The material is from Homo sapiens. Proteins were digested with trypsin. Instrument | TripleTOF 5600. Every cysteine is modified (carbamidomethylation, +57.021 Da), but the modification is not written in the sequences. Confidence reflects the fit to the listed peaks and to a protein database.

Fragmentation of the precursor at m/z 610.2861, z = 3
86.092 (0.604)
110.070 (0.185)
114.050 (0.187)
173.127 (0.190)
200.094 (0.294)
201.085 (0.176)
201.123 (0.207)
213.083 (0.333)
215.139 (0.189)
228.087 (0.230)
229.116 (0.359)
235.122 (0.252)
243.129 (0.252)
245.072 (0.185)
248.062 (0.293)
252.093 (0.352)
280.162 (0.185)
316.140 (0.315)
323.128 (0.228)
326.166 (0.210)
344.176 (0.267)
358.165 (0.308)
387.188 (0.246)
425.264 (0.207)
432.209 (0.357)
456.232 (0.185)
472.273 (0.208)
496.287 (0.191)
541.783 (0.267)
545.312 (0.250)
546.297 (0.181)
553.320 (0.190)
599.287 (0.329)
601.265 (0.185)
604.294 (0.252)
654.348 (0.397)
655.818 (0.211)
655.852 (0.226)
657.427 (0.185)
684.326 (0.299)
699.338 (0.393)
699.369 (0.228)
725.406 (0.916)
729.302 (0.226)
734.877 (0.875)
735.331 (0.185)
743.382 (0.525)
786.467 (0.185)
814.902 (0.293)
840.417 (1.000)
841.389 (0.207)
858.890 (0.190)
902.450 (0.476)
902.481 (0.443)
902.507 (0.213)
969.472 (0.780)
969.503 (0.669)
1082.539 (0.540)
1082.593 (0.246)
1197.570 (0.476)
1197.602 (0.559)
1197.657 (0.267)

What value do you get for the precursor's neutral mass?
The calculation (m/z − 1.00728) × 3 returns 1827.836 Da.

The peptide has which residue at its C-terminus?
Arginine (R)

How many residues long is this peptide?
Number of residues: 16.

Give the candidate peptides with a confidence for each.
{"(ac)-ASCASIDIEDATQHLR": 0.99}

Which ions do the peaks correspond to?
110.070 [immonium H], 201.085 [b2], 387.188 [ASID internal], 425.264 [y3], 541.783 [y9++], 553.320 [y4], 599.287 [y10++], 604.294 [precursor-H2O+++], 655.852 [y11++], 725.406 [y6], 734.877 [y13++], 814.902 [y14++], 840.417 [y7], 969.472 [y8], 1082.539 [y9], 1197.602 [y10]